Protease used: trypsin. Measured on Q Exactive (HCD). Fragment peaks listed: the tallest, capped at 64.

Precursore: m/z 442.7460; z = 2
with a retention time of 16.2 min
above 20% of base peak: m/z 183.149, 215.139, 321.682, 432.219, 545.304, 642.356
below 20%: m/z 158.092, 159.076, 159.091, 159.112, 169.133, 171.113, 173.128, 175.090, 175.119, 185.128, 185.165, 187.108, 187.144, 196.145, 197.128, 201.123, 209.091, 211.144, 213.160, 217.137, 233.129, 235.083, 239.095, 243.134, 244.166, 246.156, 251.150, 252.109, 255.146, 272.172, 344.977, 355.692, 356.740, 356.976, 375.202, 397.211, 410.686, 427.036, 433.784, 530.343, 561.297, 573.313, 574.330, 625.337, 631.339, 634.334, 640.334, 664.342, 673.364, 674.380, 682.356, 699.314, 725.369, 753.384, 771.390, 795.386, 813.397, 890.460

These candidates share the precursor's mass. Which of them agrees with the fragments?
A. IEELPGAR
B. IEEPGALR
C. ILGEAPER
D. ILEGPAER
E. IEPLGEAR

Candidate E.

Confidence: 99%
Interpreted peaks:
642.356	y6
432.219	y4
321.682	y6^2
215.139	a2
545.304	y5
183.149	internal PL-28
246.156	y2
243.134	b2
175.119	y1
211.144	internal PL
397.211	internal EPLG
753.384	y7-18
158.092	y1-17
171.113	internal LG
375.202	y3